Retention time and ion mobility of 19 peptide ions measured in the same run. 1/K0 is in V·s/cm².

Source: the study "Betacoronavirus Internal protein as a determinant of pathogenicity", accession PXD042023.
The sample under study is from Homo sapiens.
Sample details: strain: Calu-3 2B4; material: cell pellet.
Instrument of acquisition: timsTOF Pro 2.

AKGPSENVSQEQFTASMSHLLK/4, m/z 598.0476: 36.1 min, 1/K0 0.879
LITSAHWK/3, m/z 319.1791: 17.2 min, 1/K0 0.703
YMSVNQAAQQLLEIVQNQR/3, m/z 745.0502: 53.3 min, 1/K0 0.978
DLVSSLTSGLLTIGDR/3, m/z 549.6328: 55.7 min, 1/K0 0.871
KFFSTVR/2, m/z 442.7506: 15.4 min, 1/K0 0.811
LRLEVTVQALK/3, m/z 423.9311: 34.6 min, 1/K0 0.763
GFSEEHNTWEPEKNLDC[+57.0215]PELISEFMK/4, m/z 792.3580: 45.3 min, 1/K0 1.017
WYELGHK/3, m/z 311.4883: 18.1 min, 1/K0 0.684
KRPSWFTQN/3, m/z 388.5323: 17.8 min, 1/K0 0.660
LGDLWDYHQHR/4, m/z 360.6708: 25.0 min, 1/K0 0.690
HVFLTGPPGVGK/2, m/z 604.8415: 26.1 min, 1/K0 0.921
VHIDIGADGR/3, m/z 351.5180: 20.1 min, 1/K0 0.715
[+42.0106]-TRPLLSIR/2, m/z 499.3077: 49.1 min, 1/K0 0.858
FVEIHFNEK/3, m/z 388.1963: 27.5 min, 1/K0 0.770
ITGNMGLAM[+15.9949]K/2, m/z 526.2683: 18.8 min, 1/K0 0.852
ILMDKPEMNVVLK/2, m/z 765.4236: 36.0 min, 1/K0 1.102
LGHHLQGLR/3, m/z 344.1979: 10.2 min, 1/K0 0.736
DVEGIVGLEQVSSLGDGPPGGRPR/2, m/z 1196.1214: 43.0 min, 1/K0 1.352
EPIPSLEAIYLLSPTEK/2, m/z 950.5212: 51.8 min, 1/K0 1.177